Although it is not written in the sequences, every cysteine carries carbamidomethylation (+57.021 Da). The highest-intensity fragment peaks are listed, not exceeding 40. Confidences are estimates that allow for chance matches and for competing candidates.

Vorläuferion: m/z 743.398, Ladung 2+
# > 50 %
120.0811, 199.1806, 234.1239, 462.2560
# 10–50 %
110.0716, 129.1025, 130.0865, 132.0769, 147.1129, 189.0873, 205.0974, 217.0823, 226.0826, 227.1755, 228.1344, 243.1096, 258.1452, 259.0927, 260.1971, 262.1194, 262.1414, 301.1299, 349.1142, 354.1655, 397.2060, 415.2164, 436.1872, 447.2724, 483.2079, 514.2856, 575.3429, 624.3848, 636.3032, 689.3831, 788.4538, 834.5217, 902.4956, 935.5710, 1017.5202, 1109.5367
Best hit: LLNQDNVNISLDK
Probability: 99%
Runners-up: none
Elemental formula: C63H108N18O23 | Theoretical neutral mass: 1484.7835 Da | Explained intensity: 37% | Cleavages seen: 9 of 12 | Cleavage: one end was not made by the enzyme
Fragment assignments: 129.10 (y1-H2O), 130.09 (y1-NH3), 147.11 (y1), 199.18 (a2), 227.18 (b2), 262.14 (y2), 462.26 (y4), 575.34 (y5), 689.38 (y6), 788.45 (y7), 902.50 (y8), 1017.52 (y9)

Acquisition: The study's record names Spodoptera frugiperda and Trichoplusia ni. The sample: strain: Sf21; material: cells; extract: tryptic peptides, high pH reversed-phase prefractionated; method: MaxQuant Andromeda peak list, HCD FTMS. The digesting enzyme was trypsin. Fragments with a clear isotope pattern were recalculated as singly charged ions.